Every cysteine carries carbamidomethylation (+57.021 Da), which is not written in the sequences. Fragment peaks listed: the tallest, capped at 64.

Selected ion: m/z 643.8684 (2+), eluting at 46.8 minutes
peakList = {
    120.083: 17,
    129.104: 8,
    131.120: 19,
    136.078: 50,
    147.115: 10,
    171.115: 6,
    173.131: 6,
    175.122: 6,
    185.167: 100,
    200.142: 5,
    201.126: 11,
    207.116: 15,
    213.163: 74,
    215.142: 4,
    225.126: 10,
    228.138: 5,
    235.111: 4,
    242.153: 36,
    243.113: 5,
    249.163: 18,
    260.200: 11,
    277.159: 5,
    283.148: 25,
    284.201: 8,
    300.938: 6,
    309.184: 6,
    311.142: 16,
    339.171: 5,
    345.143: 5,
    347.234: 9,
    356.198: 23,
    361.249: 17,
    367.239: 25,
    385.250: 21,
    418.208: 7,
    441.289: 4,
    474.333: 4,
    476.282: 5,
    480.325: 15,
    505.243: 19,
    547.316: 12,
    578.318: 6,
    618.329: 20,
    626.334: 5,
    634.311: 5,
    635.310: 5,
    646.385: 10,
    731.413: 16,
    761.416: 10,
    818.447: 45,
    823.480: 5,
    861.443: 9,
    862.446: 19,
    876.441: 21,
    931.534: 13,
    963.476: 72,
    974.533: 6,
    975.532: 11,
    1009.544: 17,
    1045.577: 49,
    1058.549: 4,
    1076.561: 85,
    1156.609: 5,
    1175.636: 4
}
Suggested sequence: LQNLSLLSGGER - 99%
Calculated mass: 1285.6990 Da
Error: +18.0 ppm
Observed mass: 1285.722 Da
Peak assignments: y10 1045.577, y8 818.447, b2 242.153, b3 356.198, y6 618.329, y5 505.243, y7 731.413, y9 931.534, b2-NH3 225.126, y4 418.208, y11-H2O++ 578.318, y1 175.122, b3-NH3 339.171, y11-NH3 1156.609
Further peaks fit a co-eluting peptide: LVISDDVAETVK/2 at m/z 644.86, with y1 147.115, b2 213.163, y3 347.234, y5 547.316, y6 646.385, y7 761.416, y8 876.441, y9 963.476, y10 1076.561, y11 1175.636

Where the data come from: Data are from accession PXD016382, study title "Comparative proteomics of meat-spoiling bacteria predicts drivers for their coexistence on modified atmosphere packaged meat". The sample: material: bacterial cells; medium: meat simulation medium; time: exponential growth phase. The peptides result from digestion with trypsin. The fragmentation method was HCD, and the measurements were made on Q Exactive HF-X.